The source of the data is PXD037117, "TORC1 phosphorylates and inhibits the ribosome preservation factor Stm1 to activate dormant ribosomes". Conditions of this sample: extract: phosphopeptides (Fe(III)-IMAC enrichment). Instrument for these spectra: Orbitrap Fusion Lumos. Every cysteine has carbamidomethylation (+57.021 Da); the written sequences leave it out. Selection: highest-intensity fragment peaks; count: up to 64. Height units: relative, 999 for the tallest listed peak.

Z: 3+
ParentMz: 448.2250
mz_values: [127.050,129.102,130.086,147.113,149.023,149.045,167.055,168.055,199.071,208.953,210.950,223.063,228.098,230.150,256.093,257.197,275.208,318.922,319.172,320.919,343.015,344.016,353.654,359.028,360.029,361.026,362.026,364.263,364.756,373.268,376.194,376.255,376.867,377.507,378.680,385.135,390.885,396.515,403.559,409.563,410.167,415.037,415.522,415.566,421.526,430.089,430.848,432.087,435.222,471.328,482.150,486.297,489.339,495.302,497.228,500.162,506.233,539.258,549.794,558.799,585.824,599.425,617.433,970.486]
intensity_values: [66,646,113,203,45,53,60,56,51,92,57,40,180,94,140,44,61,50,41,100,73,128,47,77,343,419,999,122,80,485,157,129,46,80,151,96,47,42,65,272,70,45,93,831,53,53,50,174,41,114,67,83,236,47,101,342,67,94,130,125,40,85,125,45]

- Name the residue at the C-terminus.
  Lysine, K.

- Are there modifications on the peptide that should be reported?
  Yes. The peptide carries the following: phosphorylation on S2.

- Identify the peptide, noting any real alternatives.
  GS(ph)EEDKKLTKK
Confidence: near certain
Other possibilities: none

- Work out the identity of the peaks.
  127.050 is b2-H3PO4; 129.102 is y1-H2O; 130.086 is y1-NH3; 147.113 is y1; 230.150 is int(TK); 256.093 is b3-H3PO4; 257.197 is y2-H2O; 275.208 is y2; 364.263 is y6-H2O++; 364.756 is y6-NH3++; 373.268 is y6++; 376.255 is y3; 378.680 is b7-H3PO4++; 385.135 is b4-H3PO4; 415.566 is prec-H3PO4+++; 435.222 is b8-H3PO4++; 471.328 is y4-H2O; 486.297 is y8-H2O++; 489.339 is y4; 495.302 is y8++; 500.162 is b5-H3PO4; 549.794 is b10-H3PO4++; 599.425 is y5-H2O; 617.433 is y5; 970.486 is b9-H3PO4